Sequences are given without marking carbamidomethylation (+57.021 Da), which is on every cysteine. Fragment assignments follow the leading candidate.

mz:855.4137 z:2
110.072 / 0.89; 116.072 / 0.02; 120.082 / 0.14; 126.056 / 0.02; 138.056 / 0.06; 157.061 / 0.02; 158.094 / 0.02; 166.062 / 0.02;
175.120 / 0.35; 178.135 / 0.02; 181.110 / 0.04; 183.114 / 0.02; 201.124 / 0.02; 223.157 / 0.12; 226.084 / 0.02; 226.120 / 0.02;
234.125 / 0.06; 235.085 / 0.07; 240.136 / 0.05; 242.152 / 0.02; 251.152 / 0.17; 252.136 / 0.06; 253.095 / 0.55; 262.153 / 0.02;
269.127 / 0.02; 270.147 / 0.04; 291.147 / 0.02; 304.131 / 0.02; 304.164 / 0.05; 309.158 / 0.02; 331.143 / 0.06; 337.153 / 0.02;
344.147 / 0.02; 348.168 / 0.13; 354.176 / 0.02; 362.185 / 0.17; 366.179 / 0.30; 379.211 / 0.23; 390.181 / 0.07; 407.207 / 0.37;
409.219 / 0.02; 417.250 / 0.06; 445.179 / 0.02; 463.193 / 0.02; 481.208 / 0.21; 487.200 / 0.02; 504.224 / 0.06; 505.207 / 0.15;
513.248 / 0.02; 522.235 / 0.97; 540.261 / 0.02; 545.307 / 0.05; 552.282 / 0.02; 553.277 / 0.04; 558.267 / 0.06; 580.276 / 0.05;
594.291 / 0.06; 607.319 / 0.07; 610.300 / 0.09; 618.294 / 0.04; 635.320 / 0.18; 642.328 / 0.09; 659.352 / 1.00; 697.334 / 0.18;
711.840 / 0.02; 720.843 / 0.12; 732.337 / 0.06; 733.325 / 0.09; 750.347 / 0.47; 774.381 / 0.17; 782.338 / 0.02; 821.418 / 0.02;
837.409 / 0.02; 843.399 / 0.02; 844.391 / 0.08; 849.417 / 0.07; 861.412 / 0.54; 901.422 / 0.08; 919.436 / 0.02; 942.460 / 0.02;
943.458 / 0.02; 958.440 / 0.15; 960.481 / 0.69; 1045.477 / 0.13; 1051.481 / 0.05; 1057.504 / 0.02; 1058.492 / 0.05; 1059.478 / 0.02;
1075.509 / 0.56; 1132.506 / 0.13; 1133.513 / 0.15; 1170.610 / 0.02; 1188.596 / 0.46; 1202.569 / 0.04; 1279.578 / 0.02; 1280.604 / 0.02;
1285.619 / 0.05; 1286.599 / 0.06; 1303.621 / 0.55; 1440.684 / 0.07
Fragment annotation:
| m/z | ion |
|---|---|
| 110.072 | imm(H) |
| 157.061 | b1 |
| 158.094 | y1-17 |
| 175.120 | y1 |
| 223.157 | int(LH-28) |
| 242.152 | a2 |
| 251.152 | int(LH) |
| 252.136 | b2-18 |
| 253.095 | int(HD) |
| 270.147 | b2 |
| 304.164 | y2 |
| 344.147 | int(DLD) |
| 366.179 | int(LHD) |
| 379.211 | a3 |
| 390.181 | b3-17 |
| 407.207 | b3 |
| 417.250 | y3 |
| 481.208 | int(HDLD) |
| 504.224 | b4-18 |
| 505.207 | b4-17 |
| 522.235 | b4 |
| 545.307 | y4 |
| 618.294 | b5-17 |
| 635.320 | b5 |
| 642.328 | y5-17 |
| 659.352 | y5 |
| 711.840 | y12-18^2 |
| 720.843 | y12^2 |
| 732.337 | b6-18 |
| 733.325 | b6-17 |
| 750.347 | b6 |
| 774.381 | y6 |
| 821.418 | a7 |
| 843.399 | y7-18 |
| 844.391 | y7-17 |
| 849.417 | b7 |
| 861.412 | y7 |
| 943.458 | y8-17 |
| 960.481 | y8 |
| 1051.481 | b9 |
| 1057.504 | y9-18 |
| 1058.492 | y9-17 |
| 1075.509 | y9 |
| 1188.596 | y10 |
| 1285.619 | y11-18 |
| 1286.599 | y11-17 |
| 1303.621 | y11 |
| 1440.684 | y12 |
Top hit: [+42.0106]-NLHDLDVSDNQLER
Probability correct: 99%
Could also be: n/a
Calculated monoisotopic mass: 1708.8016 Da; Error: +6.5 ppm; Explained intensity: 80%; From protein: Vasorin (VASN, Q6EMK4); Neutral mass: 1708.813 Da

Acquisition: Source organism: Homo sapiens. Protein cleavage by trypsin. For these spectra the fragmentation method was HCD.